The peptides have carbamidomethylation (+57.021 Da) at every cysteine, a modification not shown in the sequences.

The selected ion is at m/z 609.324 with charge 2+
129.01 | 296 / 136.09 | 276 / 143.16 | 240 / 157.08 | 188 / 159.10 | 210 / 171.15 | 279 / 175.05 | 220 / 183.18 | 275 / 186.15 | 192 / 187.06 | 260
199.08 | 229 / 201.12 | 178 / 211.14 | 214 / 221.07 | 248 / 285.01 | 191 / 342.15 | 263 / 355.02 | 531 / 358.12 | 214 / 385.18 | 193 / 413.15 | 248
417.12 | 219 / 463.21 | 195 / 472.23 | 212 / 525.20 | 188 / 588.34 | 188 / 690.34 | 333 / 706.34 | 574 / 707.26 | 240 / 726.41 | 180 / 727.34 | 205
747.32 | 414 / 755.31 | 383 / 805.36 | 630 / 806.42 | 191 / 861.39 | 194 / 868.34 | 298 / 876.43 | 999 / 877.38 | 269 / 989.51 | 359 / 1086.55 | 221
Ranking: {"MPIAVGMIETR": "very strong"}
Modifications: none; Molecular formula: C52H92N14O15S2; Calculated monoisotopic mass: 1216.6308 Da; Intensity explained: 44%; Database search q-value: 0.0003; Organism: Trichodesmium erythraeum; Precursor neutral mass: 1216.633 Da
Peak identities: y1-18 = 157.08, y1 = 175.05, a2 = 201.12, b2-18 = 211.14, b3 = 342.15, a4 = 385.18, b4 = 413.15, y6 = 706.34, y6+i = 707.26, y7 = 805.36, y7+i = 806.42, y8 = 876.43, y8+i = 877.38, y9 = 989.51, y10 = 1086.55

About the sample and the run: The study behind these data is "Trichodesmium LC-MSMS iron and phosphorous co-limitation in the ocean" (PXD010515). Sample species: Trichodesmium erythraeum IMS101. Conditions of this sample: strain: IMS101. Proteins were cut into peptides with trypsin. Instrument used: Orbitrap Fusion. Fragments were measured at unit resolution, so match them within 0.5 m/z.